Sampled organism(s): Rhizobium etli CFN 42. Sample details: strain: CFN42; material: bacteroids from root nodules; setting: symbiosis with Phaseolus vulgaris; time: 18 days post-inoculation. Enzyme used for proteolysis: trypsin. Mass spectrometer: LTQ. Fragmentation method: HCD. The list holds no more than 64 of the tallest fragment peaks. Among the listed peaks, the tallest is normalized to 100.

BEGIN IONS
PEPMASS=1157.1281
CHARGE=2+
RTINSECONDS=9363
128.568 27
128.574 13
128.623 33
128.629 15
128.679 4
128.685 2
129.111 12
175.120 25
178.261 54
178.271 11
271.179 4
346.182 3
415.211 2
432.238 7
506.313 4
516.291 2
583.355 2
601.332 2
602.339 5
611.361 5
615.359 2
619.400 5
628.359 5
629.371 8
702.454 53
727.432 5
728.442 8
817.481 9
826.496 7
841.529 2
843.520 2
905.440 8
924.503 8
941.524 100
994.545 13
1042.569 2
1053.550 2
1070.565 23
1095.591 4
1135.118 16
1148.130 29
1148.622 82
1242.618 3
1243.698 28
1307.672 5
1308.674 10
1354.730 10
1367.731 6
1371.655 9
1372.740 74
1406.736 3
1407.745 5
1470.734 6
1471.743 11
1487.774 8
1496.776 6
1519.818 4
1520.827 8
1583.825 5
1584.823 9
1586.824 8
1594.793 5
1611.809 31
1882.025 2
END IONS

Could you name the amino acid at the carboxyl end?
It is arginine (R).

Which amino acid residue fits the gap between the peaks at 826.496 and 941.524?
The distance between the peaks is 115.028, which fits the residue mass of aspartate (D), 115.027.

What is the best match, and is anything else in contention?
RFQPVVVDEPTVEDTISILR [0.99]

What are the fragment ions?
b8 at 941.524; precursor-17^2 at 1148.622; y12 at 1372.740; y6 at 702.454; b14 at 1611.809; precursor-18^2 at 1148.130; y11 at 1243.698; y1 at 175.120; b9 at 1070.565; y12-18 at 1354.730; y7 at 817.481; y13 at 1487.774; b8-17 at 924.503; y14 at 1586.824; b3 at 432.238; b7 at 826.496; b13 at 1496.776; b12 at 1367.731; y13-17 at 1470.734; b14-17 at 1594.793; b6 at 727.432; b5 at 628.359; y2-17 at 271.179; b9-17 at 1053.550; a9 at 1042.569; b3-17 at 415.211; y17 at 1882.025

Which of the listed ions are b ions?
b3, b5, b6, b7, b8, b9, b12, b13 and b14.